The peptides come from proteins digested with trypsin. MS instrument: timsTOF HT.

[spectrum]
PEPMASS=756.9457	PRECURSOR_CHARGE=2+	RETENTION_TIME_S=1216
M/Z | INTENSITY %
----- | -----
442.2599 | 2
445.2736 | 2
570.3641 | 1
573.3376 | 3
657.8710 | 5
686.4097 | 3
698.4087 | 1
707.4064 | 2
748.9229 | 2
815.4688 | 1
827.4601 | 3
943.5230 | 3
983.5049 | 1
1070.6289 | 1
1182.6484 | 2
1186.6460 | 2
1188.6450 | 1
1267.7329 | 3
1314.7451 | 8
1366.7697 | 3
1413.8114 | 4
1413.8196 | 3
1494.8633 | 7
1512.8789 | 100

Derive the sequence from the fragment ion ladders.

Precursor: m/z 756.9457; charge: 2+; neutral mass: 1511.877 Da.

y series, C-terminal end first, starting from the mass of water plus a proton (19.018):
y(n) 445.2736: +426.2558 = a gap of unknown composition
y(n) 573.3376: +128.0640 = Q
y(n) 686.4097: +113.0721 = L/I
y(n) 815.4688: +129.0591 = E
y(n) 943.5230: +128.0542 = Q
y(n) 1186.6460: +243.1230 = possibly D + K, or R + S (order not shown)
y(n) 1314.7451: +128.0991 = K
y(n) 1413.8114: +99.0663 = V
From the final y ion to the full peptide (MH+): 99.07 = V

In the b series, reading runs from the N-terminus and begins at a proton (1.007):
b(n) 442.2599: +441.2526 = a gap of unknown composition
b(n) 570.3641: +128.1042 = K
b(n) 698.4087: +128.0446 = Q
b(n) 827.4601: +129.0514 = E
b(n) 1182.6484: +355.1883 = a gap of unknown composition
b(n) 1366.7697: +184.1213 = possibly A + L/I (order not shown)
Subtract the last b ion from the whole peptide (MH+, less water): 128.10 = K

Given the precursor mass, the b ion at 442.2599 and the y ion at 1186.6460 break bonds that are 115.01 apart: D
Given the precursor mass, the b ion at 1182.6484 and the y ion at 445.2736 break bonds that are 114.03 apart: N

Reading, N- to C-terminus: VVKDKQELQN[184.1213]K (unresolved stretches are given as masses). I and L are not distinguished.

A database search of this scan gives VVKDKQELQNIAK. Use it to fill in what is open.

The gap of 184.1213 is IA, calculated 184.121.
Calculated mass 1511.867 Da; observed 1511.877 Da.

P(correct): 0.99
What each peak is: 442.26 [b4]; 445.27 [y4]; 570.36 [b5]; 573.34 [y5]; 657.87 [y11^2]; 686.41 [y6]; 698.41 [b6]; 707.41 [y12^2]; 815.47 [y7]; 827.46 [b7]; 943.52 [y8]; 1182.65 [b10]; 1186.65 [y10]; 1314.75 [y11]; 1366.77 [b12]; 1413.81 [y12]; 1512.88 [parent]